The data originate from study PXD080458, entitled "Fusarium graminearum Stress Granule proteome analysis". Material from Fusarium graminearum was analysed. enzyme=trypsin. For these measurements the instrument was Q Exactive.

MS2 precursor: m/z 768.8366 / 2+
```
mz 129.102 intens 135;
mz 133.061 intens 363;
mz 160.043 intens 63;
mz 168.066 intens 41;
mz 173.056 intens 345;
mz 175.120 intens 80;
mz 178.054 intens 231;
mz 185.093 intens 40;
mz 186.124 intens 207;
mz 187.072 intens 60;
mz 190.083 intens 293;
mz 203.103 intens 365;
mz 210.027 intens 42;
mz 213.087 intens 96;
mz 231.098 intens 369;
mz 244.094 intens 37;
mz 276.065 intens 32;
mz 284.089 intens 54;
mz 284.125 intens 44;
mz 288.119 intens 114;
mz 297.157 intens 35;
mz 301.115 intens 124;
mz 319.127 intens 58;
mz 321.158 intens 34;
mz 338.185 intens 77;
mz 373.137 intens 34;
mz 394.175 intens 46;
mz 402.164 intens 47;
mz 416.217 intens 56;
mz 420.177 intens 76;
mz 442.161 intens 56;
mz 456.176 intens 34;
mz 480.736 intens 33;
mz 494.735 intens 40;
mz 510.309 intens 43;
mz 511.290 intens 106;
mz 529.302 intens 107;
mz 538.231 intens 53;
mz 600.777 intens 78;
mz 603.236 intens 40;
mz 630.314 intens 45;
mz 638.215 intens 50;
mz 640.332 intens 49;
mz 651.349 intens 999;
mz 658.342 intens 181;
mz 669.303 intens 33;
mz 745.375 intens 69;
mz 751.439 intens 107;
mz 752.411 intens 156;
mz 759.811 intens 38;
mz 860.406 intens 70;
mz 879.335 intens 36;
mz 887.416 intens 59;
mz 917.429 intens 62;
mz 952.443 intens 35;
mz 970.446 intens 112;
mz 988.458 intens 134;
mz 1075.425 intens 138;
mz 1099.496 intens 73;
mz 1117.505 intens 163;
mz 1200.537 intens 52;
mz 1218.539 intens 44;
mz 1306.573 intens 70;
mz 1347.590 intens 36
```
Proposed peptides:
1. TEGKLESN[+0.9840]GAETEGN: 99%
Precursor error: -0.1 ppm
Intensity explained: 60%
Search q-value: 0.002
Protein match: 3,4-dihydroxy-2-butanone 4-phosphate synthase (FUG_LOCUS693, A0A2H3FLK9)
Location: 221-235
Observed mass: 1535.659 Da
Order not shown by the fragments: T1-E2
Annotated peaks: y1 (133.061), y2 (190.083), y3 (319.127), y4 (420.177), y9 (879.335), y13 (1306.573), b2 (231.098), b3 (288.119), b4 (416.217), b5 (529.302), b6 (658.342), b7 (745.375), b8 (860.406), b9 (917.429), b10 (988.458), b10++ (494.735), b11 (1117.505), b12 (1218.539), b13 (1347.590), y2-NH3 (173.056), y3-H2O (301.115), y4-H2O (402.164), y6-NH3 (603.236), b2-H2O (213.087), b5-H2O (511.290), b6-H2O (640.332), b10-H2O (970.446), b11-H2O (1099.496), b12-H2O (1200.537), b12-H2O++ (600.777), a2 (203.103), int(GK) (186.124), int(EG) (187.072), int(N[+0.9840]GA) (244.094), int(N[+0.9840]GAE) (373.137)